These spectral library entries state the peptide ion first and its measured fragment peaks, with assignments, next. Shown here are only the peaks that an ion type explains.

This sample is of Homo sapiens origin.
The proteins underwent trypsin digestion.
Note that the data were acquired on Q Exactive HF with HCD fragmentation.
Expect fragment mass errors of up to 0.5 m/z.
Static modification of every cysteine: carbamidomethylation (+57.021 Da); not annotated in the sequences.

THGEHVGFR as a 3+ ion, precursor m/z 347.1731
158.1 [29.0%] <y1-NH3>
175.2 [79.8%] <y1>
221.1 [19.6%] <b2-H2O or b6+++>
239.2 [32.8%] <b2>
296.1 [28.0%] <b3>
308.4 [31.4%] <y5++>
362.1 [18.0%] <y3-NH3>
379.2 [100.0%] <y3>
380.2 [21.8%] <y3 iso1>
425.2 [14.8%] <b4>
478.3 [62.5%] <y4>
479.3 [16.1%] <y4 iso1>
Match confidence: very high

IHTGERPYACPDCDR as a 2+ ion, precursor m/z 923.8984
175.1 [79.3%] <y1>
223.1 [24.8%] <a2>
251.1 [83.6%] <b2>
352.1 [17.2%] <b3>
433.1 [13.2%] <y3-NH3>
450.2 [100.0%] <y3>
451.2 [9.7%] <y3 iso1>
655.5 [16.4%] <y10++>
662.3 [15.7%] <y5>
694.3 [15.1%] <b6>
791.5 [8.7%] <b7>
805.4 [14.2%] <y6-NH3>
822.4 [9.4%] <y6>
867.6 [9.5%] <y14++>
893.4 [9.9%] <y7>
915.2 [19.6%] <prec-H2O++>
1135.4 [10.0%] <y9-H2O>
1153.5 [77.4%] <y9>
1154.6 [34.5%] <y9 iso1>
1397.7 [58.7%] <b12>
1398.8 [11.9%] <b12 iso1>
Match confidence: very high

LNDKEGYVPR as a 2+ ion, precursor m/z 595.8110
136.2 [7.0%] <Y immonium>
175.1 [14.4%] <y1>
200.2 [7.2%] <a2>
211.1 [7.0%] <b2-NH3>
228.2 [12.2%] <b2>
254.2 [7.0%] <y2-H2O>
255.2 [19.3%] <y2-NH3>
272.2 [28.9%] <y2>
343.3 [13.9%] <b3>
371.3 [11.9%] <y3>
482.4 [12.4%] <y8++>
534.4 [13.8%] <y4>
539.3 [13.5%] <y9++>
591.4 [100.0%] <y5>
592.3 [15.3%] <y5 iso1>
600.2 [6.9%] <b5>
702.4 [8.7%] <y6-H2O>
720.4 [94.6%] <y6>
721.3 [11.8%] <y6 iso1>
848.5 [35.9%] <y7>
849.6 [7.4%] <y7 iso1>
963.5 [33.9%] <y8>
964.4 [6.8%] <y8 iso1>
1060.6 [6.8%] <y9-NH3>
1077.5 [8.6%] <y9>
Match confidence: very high